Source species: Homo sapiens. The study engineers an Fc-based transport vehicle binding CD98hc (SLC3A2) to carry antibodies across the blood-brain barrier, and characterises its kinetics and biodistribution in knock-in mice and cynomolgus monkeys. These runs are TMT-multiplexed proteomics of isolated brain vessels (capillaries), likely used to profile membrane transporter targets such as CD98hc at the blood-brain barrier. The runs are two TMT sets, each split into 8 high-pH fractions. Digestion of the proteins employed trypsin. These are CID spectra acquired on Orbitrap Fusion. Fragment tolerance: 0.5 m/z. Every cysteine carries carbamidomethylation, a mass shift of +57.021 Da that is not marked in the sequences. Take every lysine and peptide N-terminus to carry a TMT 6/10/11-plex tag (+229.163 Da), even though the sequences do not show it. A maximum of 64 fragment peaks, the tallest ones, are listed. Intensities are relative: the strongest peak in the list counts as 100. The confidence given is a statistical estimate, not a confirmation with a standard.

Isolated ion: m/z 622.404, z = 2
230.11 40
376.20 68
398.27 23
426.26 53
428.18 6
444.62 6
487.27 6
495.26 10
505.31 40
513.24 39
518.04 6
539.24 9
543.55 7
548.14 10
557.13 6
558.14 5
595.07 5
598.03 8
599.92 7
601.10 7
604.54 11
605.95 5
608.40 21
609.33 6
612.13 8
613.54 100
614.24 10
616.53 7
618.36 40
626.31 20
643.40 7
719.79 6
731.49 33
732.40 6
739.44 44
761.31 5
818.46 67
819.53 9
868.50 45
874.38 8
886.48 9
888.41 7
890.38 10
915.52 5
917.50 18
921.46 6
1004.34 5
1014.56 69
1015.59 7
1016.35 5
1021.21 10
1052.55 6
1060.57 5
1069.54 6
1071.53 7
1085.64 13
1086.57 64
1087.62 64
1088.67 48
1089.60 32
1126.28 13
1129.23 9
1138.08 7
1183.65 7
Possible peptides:
1. PVSLLEK (0.99)
Molecular formula: C52[13C]8H104N10[15N]2O15
Calculated mass: 1242.7953 Da
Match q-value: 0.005
Precursor neutral mass: 1242.793 Da
Residues whose order the peaks leave open: none
Ion assignments: 376.20: y1; 398.27: a2; 426.26: b2; 487.27: y2-H2O; 495.26: b3-H2O; 505.31: y2; 513.24: b3; 608.40: b4-H2O; 609.33: b4-H2O M+1; 613.54: prec-H2O(2+); 618.36: y3; 626.31: b4; 731.49: y4; 732.40: y4 M+1; 739.44: b5; 818.46: y5; 819.53: y5 M+1; 868.50: b6; 917.50: y6